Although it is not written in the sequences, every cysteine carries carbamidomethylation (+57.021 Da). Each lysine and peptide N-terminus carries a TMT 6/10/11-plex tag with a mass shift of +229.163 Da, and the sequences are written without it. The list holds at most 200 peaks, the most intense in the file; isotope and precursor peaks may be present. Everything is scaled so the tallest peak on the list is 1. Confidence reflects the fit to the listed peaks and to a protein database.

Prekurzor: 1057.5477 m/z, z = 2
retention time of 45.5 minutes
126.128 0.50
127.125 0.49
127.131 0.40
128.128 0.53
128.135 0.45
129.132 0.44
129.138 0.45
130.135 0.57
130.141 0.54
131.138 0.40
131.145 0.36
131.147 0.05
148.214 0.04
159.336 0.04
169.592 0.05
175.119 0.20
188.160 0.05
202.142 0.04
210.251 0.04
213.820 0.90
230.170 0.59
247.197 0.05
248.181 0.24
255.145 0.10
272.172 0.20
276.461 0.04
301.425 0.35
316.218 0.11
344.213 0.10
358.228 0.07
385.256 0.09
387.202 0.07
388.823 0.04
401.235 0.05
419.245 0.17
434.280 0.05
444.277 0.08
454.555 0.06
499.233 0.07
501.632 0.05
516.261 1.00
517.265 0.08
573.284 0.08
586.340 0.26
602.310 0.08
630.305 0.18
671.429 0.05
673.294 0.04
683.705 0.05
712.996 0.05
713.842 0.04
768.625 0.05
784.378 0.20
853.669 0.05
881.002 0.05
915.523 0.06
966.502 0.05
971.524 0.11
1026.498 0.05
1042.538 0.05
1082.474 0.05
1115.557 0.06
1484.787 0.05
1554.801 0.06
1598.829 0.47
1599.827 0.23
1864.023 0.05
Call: NGN(deam)GGPGPYVGQAGTATLPR
Certainty: firm
PTMs: deamidation on N3
Calculated mass: 2113.0755 Da
Intensity explained: 72%
Bond coverage: 10 of 19
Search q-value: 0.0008
Observed mass: 2113.081 Da
Order taken from the database: P6-G7, P8-V10, G11-T17
Assigned peaks: y1 = 175.119; y2 = 272.172; y3 = 385.256; y10 = 971.524; y15 = 1484.787; y17 = 1598.829; b1 = 344.213; b2 = 401.235; b3 = 516.261; b4 = 573.284; b5 = 630.305; b7 = 784.378; y2-NH3 = 255.145; b3-NH3 = 499.233; a1 = 316.218; a5 = 602.310; tag ion = 230.170; tag reporter = 126.128; tag reporter = 127.125; tag reporter = 127.131; tag reporter = 128.128; tag reporter = 128.135; tag reporter = 129.132; tag reporter = 129.138; tag reporter = 130.135; tag reporter = 130.141; tag reporter = 131.138; tag reporter = 131.145; tag reporter = 131.147; b3 13C = 517.265; y17 13C = 1599.827

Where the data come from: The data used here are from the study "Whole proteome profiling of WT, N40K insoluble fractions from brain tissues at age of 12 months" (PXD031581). Organism(s): Mus musculus. Conditions of this sample: run type: fraction series; material: hippocampus; time: 12 months of age; extract: RIPA-insoluble fraction (8 M urea, 2% SDS); tmt mix: wild type and N40K transgenic; fraction: 30. Digestion was done with trypsin. Acquired on Q Exactive HF with HCD.